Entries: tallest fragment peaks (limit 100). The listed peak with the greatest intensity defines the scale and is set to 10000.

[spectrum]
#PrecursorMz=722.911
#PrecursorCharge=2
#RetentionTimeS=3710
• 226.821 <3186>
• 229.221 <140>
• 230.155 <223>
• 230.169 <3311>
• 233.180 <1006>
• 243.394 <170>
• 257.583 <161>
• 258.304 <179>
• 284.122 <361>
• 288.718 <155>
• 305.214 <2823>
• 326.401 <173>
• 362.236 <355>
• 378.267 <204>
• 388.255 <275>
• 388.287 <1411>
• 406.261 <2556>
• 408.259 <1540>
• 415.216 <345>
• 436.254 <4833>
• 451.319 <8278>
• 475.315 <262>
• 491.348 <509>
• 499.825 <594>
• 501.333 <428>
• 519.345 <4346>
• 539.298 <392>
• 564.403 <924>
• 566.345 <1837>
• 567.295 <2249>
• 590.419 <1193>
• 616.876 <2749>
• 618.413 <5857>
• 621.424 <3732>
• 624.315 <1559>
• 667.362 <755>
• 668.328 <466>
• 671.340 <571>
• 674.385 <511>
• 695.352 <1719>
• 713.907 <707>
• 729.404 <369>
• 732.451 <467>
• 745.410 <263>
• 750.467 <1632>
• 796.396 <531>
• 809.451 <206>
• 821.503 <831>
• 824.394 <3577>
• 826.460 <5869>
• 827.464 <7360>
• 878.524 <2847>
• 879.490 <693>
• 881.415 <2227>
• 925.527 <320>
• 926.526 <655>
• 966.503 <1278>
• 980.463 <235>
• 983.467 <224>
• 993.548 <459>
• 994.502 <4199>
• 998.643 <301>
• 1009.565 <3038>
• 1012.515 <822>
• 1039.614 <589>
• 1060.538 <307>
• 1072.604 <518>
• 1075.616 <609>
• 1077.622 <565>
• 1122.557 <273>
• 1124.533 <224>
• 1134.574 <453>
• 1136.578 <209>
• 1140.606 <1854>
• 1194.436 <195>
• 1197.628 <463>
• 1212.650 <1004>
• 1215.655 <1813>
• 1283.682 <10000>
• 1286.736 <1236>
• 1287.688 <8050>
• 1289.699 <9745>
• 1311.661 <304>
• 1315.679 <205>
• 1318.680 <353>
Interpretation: [TMTpro]-MMGAEGLK[TMTpro]
ID confidence: secure
Lower-ranked matches: none
Calculated mass: 1443.8075 Da
Bonds covered: 7 of 7
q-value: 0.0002
Order taken from the database: none
Labelled peaks: 305.214 = cleaved tag, 408.259 = a1+, 436.254 = b1+, 451.319 = y1+, 539.298 = a2+, 564.403 = y2+, 567.295 = b2+, 621.424 = y3+, 624.315 = b3+, 667.362 = a4+, 695.352 = b4+, 713.907 = parent-H2O++, 732.451 = y4-H2O+, 750.467 = y4+, 796.396 = a5+, 821.503 = y5+, 824.394 = b5+, 878.524 = y6+, 881.415 = b6+, 966.503 = a7+, 994.502 = b7+, 1009.565 = y7+
Probable co-eluting peptide: [TMTpro]-TLVPYDK[TMTpro] [z=2] - 519.345 = b2+, 566.345 = y2+, 618.413 = b3+, 729.404 = y3+, 826.460 = y4+, 925.527 = y5+

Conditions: Digestion enzyme: trypsin. Note that the instrument was Orbitrap Fusion Lumos.